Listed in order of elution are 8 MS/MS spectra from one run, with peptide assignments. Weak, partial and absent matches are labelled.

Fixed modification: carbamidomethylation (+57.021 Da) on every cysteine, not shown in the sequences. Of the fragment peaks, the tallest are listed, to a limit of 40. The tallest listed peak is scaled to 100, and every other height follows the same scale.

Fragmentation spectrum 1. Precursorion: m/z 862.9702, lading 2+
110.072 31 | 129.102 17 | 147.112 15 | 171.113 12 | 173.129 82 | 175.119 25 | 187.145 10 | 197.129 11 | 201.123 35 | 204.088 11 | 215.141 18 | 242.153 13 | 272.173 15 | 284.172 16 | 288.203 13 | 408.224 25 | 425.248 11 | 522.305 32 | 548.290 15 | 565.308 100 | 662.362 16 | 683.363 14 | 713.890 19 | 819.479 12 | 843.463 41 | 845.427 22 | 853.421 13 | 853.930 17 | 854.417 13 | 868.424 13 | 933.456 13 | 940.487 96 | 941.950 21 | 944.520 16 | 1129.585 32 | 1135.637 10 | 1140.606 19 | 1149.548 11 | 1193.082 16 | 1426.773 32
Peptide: GLQPSLGQTPVTGAVSGR [probable, 90%]
Chemical formula: C73H125N23O25
Bond coverage: 6 of 17
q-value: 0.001
Peak identities:
110.072 31 (?) | 129.102 17 (?) | 147.112 15 (?) | 171.113 12 (b2) | 173.129 82 (?) | 175.119 25 (y1) | 187.145 10 (?) | 197.129 11 (?) | 201.123 35 (?) | 204.088 11 (?) | 215.141 18 (?) | 242.153 13 (?) | 272.173 15 (?) | 284.172 16 (?) | 288.203 13 (?) | 408.224 25 (?) | 425.248 11 (?) | 522.305 32 (?) | 548.290 15 (?) | 565.308 100 (y12^2+) | 662.362 16 (?) | 683.363 14 (?) | 713.890 19 (y15^2+) | 819.479 12 (?) | 843.463 41 (y9) | 845.427 22 (?) | 853.421 13 (?) | 853.930 17 (?) | 854.417 13 (?) | 868.424 13 (?) | 933.456 13 (?) | 940.487 96 (?) | 941.950 21 (?) | 944.520 16 (y10) | 1129.585 32 (y12) | 1135.637 10 (?) | 1140.606 19 (?) | 1149.548 11 (?) | 1193.082 16 (?) | 1426.773 32 (y15)

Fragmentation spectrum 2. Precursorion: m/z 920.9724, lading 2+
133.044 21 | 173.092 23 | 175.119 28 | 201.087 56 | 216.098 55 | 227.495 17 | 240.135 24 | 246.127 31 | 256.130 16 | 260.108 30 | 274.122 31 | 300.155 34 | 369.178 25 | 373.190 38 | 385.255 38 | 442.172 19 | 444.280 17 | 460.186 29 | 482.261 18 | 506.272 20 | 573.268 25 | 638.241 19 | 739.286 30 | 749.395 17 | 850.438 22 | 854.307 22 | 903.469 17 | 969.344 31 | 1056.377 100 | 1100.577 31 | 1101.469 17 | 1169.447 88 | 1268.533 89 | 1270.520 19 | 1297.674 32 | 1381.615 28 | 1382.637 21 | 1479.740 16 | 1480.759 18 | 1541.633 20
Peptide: ASGGAAEQEELHYIPIR [probable, 90%]
Chemical formula: C80H125N23O27
Bond coverage: 5 of 16
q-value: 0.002
Peak identities:
133.044 21 (?) | 173.092 23 (?) | 175.119 28 (y1) | 201.087 56 (?) | 216.098 55 (b3) | 227.495 17 (?) | 240.135 24 (?) | 246.127 31 (?) | 256.130 16 (?) | 260.108 30 (?) | 274.122 31 (?) | 300.155 34 (?) | 369.178 25 (?) | 373.190 38 (?) | 385.255 38 (y3) | 442.172 19 (?) | 444.280 17 (?) | 460.186 29 (?) | 482.261 18 (?) | 506.272 20 (?) | 573.268 25 (?) | 638.241 19 (?) | 739.286 30 (?) | 749.395 17 (y12^2+) | 850.438 22 (?) | 854.307 22 (?) | 903.469 17 (?) | 969.344 31 (?) | 1056.377 100 (?) | 1100.577 31 (?) | 1101.469 17 (?) | 1169.447 88 (?) | 1268.533 89 (?) | 1270.520 19 (?) | 1297.674 32 (y10) | 1381.615 28 (?) | 1382.637 21 (?) | 1479.740 16 (y12-H2O) | 1480.759 18 (y12-NH3) | 1541.633 20 (?)
Another precursor seems to contribute: EAVCIVLSDDTCSDEK [z=2] - b2 201.087, b3 300.155, b4 460.186, b5 573.268, y5 638.241, y8 969.344, y9 1056.377, y11 1268.533, y12 1381.615

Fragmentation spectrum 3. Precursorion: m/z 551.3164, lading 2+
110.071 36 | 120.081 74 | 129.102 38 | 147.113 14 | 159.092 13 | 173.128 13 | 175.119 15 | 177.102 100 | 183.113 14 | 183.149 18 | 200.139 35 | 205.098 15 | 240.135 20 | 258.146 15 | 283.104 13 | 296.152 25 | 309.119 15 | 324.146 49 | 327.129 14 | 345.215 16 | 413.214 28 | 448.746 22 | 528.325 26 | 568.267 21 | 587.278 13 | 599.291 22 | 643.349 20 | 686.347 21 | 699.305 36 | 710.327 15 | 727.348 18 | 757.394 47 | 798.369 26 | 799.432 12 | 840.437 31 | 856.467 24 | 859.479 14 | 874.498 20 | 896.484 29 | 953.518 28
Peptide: QVTDALVSLR [possible, 60%]
Peak identities:
110.071 36 (?) | 120.081 74 (?) | 129.102 38 (?) | 147.113 14 (?) | 159.092 13 (?) | 173.128 13 (?) | 175.119 15 (y1) | 177.102 100 (?) | 183.113 14 (?) | 183.149 18 (?) | 200.139 35 (a2) | 205.098 15 (?) | 240.135 20 (?) | 258.146 15 (?) | 283.104 13 (?) | 296.152 25 (?) | 309.119 15 (?) | 324.146 49 (?) | 327.129 14 (?) | 345.215 16 (?) | 413.214 28 (?) | 448.746 22 (?) | 528.325 26 (?) | 568.267 21 (?) | 587.278 13 (?) | 599.291 22 (?) | 643.349 20 (?) | 686.347 21 (?) | 699.305 36 (?) | 710.327 15 (?) | 727.348 18 (?) | 757.394 47 (?) | 798.369 26 (?) | 799.432 12 (?) | 840.437 31 (?) | 856.467 24 (?) | 859.479 14 (?) | 874.498 20 (y8) | 896.484 29 (?) | 953.518 28 (?)
Another precursor seems to contribute: HWPFMVVNDAGRPK [z=3] - y1 147.113, b2 324.146, y5 528.325, b4 568.267, y6 643.349, b5 699.305, y7 757.394, y8 856.467

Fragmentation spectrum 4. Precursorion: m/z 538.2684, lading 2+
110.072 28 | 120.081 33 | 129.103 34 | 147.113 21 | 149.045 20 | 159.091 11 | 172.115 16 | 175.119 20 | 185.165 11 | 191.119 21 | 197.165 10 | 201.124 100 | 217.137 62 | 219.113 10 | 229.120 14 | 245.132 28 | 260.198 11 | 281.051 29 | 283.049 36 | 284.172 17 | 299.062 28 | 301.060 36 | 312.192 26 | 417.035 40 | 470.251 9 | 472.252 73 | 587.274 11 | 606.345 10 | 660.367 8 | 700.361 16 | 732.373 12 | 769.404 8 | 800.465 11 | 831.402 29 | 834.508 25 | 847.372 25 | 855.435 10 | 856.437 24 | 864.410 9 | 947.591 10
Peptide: MLMLDPAER [confident, 99%]
Chemical formula: C45H78N12O14S2
Bond coverage: 5 of 8
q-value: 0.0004
Peak identities:
110.072 28 (?) | 120.081 33 (?) | 129.103 34 (?) | 147.113 21 (?) | 149.045 20 (?) | 159.091 11 (?) | 172.115 16 (?) | 175.119 20 (y1) | 185.165 11 (?) | 191.119 21 (?) | 197.165 10 (?) | 201.124 100 (?) | 217.137 62 (a2) | 219.113 10 (?) | 229.120 14 (?) | 245.132 28 (b2) | 260.198 11 (?) | 281.051 29 (?) | 283.049 36 (?) | 284.172 17 (?) | 299.062 28 (?) | 301.060 36 (?) | 312.192 26 (?) | 417.035 40 (?) | 470.251 9 (?) | 472.252 73 (y4) | 587.274 11 (y5) | 606.345 10 (?) | 660.367 8 (?) | 700.361 16 (y6) | 732.373 12 (?) | 769.404 8 (?) | 800.465 11 (?) | 831.402 29 (y7) | 834.508 25 (?) | 847.372 25 (?) | 855.435 10 (?) | 856.437 24 (?) | 864.410 9 (?) | 947.591 10 (?)

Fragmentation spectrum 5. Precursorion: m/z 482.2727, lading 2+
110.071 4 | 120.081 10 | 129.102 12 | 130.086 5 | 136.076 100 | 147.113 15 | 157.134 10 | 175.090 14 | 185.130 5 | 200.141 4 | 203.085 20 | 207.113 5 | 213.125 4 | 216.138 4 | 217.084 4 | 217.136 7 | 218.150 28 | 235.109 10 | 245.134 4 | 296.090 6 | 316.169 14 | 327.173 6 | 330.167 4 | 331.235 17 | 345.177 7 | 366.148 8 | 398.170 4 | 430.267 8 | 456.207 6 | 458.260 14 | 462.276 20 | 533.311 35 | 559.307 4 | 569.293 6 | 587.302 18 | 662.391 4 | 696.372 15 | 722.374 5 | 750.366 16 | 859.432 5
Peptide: MAVMALVTK [probable, 90%]
Chemical formula: C42H78N10O11S2
Bond coverage: 3 of 8
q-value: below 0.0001
Peak identities:
110.071 4 (?) | 120.081 10 (?) | 129.102 12 (y1-H2O) | 130.086 5 (y1-NH3) | 136.076 100 (?) | 147.113 15 (y1) | 157.134 10 (?) | 175.090 14 (a2) | 185.130 5 (?) | 200.141 4 (?) | 203.085 20 (b2) | 207.113 5 (?) | 213.125 4 (?) | 216.138 4 (?) | 217.084 4 (?) | 217.136 7 (?) | 218.150 28 (?) | 235.109 10 (?) | 245.134 4 (?) | 296.090 6 (?) | 316.169 14 (?) | 327.173 6 (?) | 330.167 4 (?) | 331.235 17 (?) | 345.177 7 (?) | 366.148 8 (?) | 398.170 4 (?) | 430.267 8 (?) | 456.207 6 (?) | 458.260 14 (?) | 462.276 20 (?) | 533.311 35 (?) | 559.307 4 (?) | 569.293 6 (?) | 587.302 18 (?) | 662.391 4 (y6) | 696.372 15 (?) | 722.374 5 (?) | 750.366 16 (?) | 859.432 5 (?)

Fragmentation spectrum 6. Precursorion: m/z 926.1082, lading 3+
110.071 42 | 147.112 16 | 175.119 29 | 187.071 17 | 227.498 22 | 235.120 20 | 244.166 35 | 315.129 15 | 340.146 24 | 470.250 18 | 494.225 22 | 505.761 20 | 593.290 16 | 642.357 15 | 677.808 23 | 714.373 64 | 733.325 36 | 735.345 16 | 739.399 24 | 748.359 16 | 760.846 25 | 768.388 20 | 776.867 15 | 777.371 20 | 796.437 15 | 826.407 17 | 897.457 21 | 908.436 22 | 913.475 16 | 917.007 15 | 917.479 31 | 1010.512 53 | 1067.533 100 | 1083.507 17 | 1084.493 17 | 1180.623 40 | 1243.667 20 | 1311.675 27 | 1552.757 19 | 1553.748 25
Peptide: (pyro)-QVEATVHKGDECQMLGPAQPFHWK [probable, 90%]
Chemical formula: C123H182N34O36S2
Bond coverage: 11 of 23
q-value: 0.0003
Peak identities:
110.071 42 (immonium H) | 147.112 16 (y1) | 175.119 29 (?) | 187.071 17 (?) | 227.498 22 (?) | 235.120 20 (?) | 244.166 35 (?) | 315.129 15 (?) | 340.146 24 (b3) | 470.250 18 (y3) | 494.225 22 (b5-H2O) | 505.761 20 (y8^2+) | 593.290 16 (b6-H2O) | 642.357 15 (?) | 677.808 23 (?) | 714.373 64 (y5) | 733.325 36 (b13^2+) | 735.345 16 (?) | 739.399 24 (?) | 748.359 16 (b7) | 760.846 25 (?) | 768.388 20 (?) | 776.867 15 (?) | 777.371 20 (?) | 796.437 15 (?) | 826.407 17 (?) | 897.457 21 (?) | 908.436 22 (?) | 913.475 16 (y7) | 917.007 15 (?) | 917.479 31 (?) | 1010.512 53 (y8) | 1067.533 100 (y9) | 1083.507 17 (y18^2+) | 1084.493 17 (?) | 1180.623 40 (y10) | 1243.667 20 (?) | 1311.675 27 (y11) | 1552.757 19 (?) | 1553.748 25 (?)

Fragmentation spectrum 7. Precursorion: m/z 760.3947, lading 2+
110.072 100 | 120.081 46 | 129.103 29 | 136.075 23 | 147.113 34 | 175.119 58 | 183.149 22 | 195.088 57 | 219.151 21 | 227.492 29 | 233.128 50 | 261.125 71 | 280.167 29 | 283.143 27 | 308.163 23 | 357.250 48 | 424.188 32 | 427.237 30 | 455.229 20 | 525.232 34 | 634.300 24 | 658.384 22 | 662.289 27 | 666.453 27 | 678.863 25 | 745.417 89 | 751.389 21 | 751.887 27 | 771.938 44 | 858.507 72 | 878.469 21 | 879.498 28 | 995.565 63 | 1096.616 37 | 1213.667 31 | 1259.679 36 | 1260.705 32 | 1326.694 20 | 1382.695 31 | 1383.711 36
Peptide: HGGNYLLFNLSER [probable, 90%]
Chemical formula: C68H102N20O20
Bond coverage: 4 of 12
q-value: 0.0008
Peak identities:
110.072 100 (immonium H) | 120.081 46 (immonium F) | 129.103 29 (?) | 136.075 23 (immonium Y) | 147.113 34 (?) | 175.119 58 (y1) | 183.149 22 (?) | 195.088 57 (b2) | 219.151 21 (?) | 227.492 29 (?) | 233.128 50 (?) | 261.125 71 (?) | 280.167 29 (?) | 283.143 27 (?) | 308.163 23 (?) | 357.250 48 (?) | 424.188 32 (?) | 427.237 30 (?) | 455.229 20 (?) | 525.232 34 (?) | 634.300 24 (?) | 658.384 22 (?) | 662.289 27 (?) | 666.453 27 (?) | 678.863 25 (?) | 745.417 89 (?) | 751.389 21 (precursor-H2O^2+) | 751.887 27 (precursor-NH3^2+) | 771.938 44 (?) | 858.507 72 (?) | 878.469 21 (y7) | 879.498 28 (?) | 995.565 63 (?) | 1096.616 37 (?) | 1213.667 31 (?) | 1259.679 36 (?) | 1260.705 32 (?) | 1326.694 20 (?) | 1382.695 31 (y12) | 1383.711 36 (?)

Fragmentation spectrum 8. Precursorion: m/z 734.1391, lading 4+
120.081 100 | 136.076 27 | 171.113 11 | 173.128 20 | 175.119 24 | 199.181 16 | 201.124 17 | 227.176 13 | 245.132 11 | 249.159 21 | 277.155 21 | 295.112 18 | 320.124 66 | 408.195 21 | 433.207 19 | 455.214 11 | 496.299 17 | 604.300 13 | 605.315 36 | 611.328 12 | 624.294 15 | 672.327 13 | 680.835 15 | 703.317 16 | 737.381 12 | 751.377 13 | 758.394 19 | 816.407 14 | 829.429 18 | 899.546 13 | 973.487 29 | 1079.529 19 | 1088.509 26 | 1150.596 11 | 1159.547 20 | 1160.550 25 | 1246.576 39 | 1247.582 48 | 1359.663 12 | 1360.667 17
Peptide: GLIPMGFAAQLLEAQAATGFLLDPHSHK [possible, 60%]
Peak identities:
120.081 100 (immonium F) | 136.076 27 (?) | 171.113 11 (b2) | 173.128 20 (?) | 175.119 24 (?) | 199.181 16 (?) | 201.124 17 (?) | 227.176 13 (?) | 245.132 11 (?) | 249.159 21 (?) | 277.155 21 (?) | 295.112 18 (?) | 320.124 66 (?) | 408.195 21 (?) | 433.207 19 (?) | 455.214 11 (?) | 496.299 17 (?) | 604.300 13 (?) | 605.315 36 (y5) | 611.328 12 (?) | 624.294 15 (?) | 672.327 13 (?) | 680.835 15 (?) | 703.317 16 (y6-NH3) | 737.381 12 (?) | 751.377 13 (?) | 758.394 19 (?) | 816.407 14 (y7-NH3) | 829.429 18 (?) | 899.546 13 (?) | 973.487 29 (?) | 1079.529 19 (?) | 1088.509 26 (?) | 1150.596 11 (y10) | 1159.547 20 (?) | 1160.550 25 (?) | 1246.576 39 (?) | 1247.582 48 (?) | 1359.663 12 (?) | 1360.667 17 (?)
Another precursor seems to contribute: DGFLMYLLSADGSAFDLAHR [z=3] - y1 175.119, b3 320.124, b4 433.207, y4 496.299, y5 611.328, y6 758.394, y7 829.429, y9 973.487, y10 1088.509, y11 1159.547, y12 1246.576, y13 1359.663

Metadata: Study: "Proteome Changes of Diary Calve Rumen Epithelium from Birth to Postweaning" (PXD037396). organism=Bos taurus. Sample details: strain: Holstein; material: rumen epithelium. Peptides were produced with trypsin as the protease. Fragmentation by HCD; spectra measured on Q Exactive HF.